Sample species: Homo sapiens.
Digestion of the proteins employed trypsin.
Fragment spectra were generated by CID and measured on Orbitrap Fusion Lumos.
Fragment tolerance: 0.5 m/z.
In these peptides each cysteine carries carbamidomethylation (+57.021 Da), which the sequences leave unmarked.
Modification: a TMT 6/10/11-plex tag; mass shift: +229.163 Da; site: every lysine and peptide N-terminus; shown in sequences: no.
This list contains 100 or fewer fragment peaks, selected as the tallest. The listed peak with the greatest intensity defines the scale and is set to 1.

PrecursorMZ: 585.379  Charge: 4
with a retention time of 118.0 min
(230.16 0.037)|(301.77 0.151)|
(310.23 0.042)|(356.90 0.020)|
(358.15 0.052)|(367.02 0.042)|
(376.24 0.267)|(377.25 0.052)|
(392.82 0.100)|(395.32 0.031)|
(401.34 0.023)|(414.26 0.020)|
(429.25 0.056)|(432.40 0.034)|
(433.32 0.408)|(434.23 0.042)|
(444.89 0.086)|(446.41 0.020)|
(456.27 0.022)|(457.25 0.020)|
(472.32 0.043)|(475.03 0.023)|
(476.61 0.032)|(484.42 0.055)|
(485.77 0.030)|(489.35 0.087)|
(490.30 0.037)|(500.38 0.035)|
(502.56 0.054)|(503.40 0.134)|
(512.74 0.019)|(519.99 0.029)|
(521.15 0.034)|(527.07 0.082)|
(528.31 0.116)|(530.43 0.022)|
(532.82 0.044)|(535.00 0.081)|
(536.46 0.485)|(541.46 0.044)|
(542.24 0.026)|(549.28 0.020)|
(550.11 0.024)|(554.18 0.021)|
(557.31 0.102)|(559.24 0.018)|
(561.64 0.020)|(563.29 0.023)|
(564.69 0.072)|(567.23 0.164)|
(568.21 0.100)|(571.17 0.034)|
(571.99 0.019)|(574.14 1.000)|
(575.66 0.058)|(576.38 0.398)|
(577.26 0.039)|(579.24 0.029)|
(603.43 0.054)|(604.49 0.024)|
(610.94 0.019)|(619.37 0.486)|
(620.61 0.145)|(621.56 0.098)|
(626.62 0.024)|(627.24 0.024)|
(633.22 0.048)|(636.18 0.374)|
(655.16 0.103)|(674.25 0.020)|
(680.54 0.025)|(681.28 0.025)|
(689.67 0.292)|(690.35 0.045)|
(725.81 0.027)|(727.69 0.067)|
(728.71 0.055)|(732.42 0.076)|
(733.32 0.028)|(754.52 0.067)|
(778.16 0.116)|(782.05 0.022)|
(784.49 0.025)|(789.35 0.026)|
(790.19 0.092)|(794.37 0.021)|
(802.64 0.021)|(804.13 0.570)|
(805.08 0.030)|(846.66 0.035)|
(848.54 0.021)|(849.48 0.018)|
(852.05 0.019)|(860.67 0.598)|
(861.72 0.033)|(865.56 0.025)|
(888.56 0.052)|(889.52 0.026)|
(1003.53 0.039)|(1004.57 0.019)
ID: RGLIDVKPLGVIWGK (0.99)
PTMs: only the fixed ones
Molecular formula: C102[13C]12H191N24[15N]3O24
Theoretical neutral mass: 2337.4869 Da
Share of listed intensity explained: 56%
Bond coverage: 7 of 14
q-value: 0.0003
Source protein: Ubiquitin-like domain-containing CTD phosphatase 1 (UBLCP1, Q8WVY7)
Organism: Homo sapiens
Peak labels: y1+ +K at 376.24, y2+ +G at 433.32, y3+ +W at 619.37, y4+ +I at 732.42, y6+ +GV at 888.56, y6++ at 444.89, y10++ at 778.16, b5+ at 784.49, b5++ at 392.82, b10+++ at 503.40, b11++ +V at 804.13, b11+++ at 536.46, b12++ +I at 860.67, b12+++ at 574.14, b13+++ +W at 636.18, b14+++ +G at 655.16, a3+ at 528.31, y1+ M+1 at 377.25, y2+ M+1 at 434.23, y4+ M+1 at 733.32, y6+ M+1 at 889.52